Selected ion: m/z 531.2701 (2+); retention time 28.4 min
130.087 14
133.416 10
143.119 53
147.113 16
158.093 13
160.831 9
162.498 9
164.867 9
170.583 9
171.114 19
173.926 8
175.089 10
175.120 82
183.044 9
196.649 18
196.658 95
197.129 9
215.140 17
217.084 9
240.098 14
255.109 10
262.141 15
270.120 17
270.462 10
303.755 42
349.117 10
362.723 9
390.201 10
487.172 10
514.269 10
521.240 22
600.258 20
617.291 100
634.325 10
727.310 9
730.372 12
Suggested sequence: AVQEIMQDK
How sure: 0.99
Chemical formula: C44H76N12O16S; Calculated monoisotopic mass: 1060.5223 Da; Error: +3.2 ppm; Matched intensity: 21%; Bonds covered: 6 of 8; Species: Equus caballus; Precursor neutral mass: 1060.526 Da; Order not shown by the fragments: A1-V2, Q3-E4
Labelled peaks:
143.119 → a2
521.240 → y4
171.114 → b2
147.113 → y1
262.141 → y2
130.087 → y1-17
634.325 → y5
390.201 → y3

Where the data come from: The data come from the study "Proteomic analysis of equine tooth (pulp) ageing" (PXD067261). Source organism: Equus caballus. Proteins were cut into peptides with trypsin. Acquisition instrument: Q Exactive HF.